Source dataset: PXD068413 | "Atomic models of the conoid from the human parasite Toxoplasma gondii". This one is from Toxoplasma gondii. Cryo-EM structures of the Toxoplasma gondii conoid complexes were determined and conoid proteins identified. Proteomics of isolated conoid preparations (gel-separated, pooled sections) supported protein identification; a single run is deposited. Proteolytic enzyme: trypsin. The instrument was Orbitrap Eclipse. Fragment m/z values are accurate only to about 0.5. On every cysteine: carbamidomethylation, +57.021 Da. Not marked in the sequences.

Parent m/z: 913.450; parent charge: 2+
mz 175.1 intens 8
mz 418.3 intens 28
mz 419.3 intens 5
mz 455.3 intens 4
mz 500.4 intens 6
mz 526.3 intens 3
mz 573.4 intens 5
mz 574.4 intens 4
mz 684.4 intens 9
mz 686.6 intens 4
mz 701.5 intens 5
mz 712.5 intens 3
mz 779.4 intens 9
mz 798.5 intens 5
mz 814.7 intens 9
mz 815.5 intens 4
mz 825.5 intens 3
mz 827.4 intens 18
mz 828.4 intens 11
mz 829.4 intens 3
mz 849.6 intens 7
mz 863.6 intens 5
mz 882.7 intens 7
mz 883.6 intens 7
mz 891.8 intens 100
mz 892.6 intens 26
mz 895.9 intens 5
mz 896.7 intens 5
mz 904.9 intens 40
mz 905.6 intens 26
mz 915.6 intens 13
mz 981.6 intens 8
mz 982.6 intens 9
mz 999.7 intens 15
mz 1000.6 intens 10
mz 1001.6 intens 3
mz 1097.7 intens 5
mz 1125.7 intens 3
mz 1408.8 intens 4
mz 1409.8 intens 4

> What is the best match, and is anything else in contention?
- TPAGQAWDALNPADSRR (very strong)

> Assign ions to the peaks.
175.1: y1, 418.3: y3, 419.3: y3 isotope, 455.3: b5, 500.4: y9^2, 526.3: b6, 684.4: a7 or y6-NH3, 686.6: y12^2, 701.5: y6, 712.5: b7, 798.5: y7-NH3, 814.7: y15^2, 827.4: b8, 828.4: b8 isotope, 904.9: p-H2O^2, 981.6: y9-H2O, 982.6: y9-NH3, 999.7: y9, 1000.6: y9 isotope, 1125.7: b11, 1408.8: b14, 1409.8: b14 isotope

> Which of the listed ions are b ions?
b5, b6, b7, b8, b11 and b14.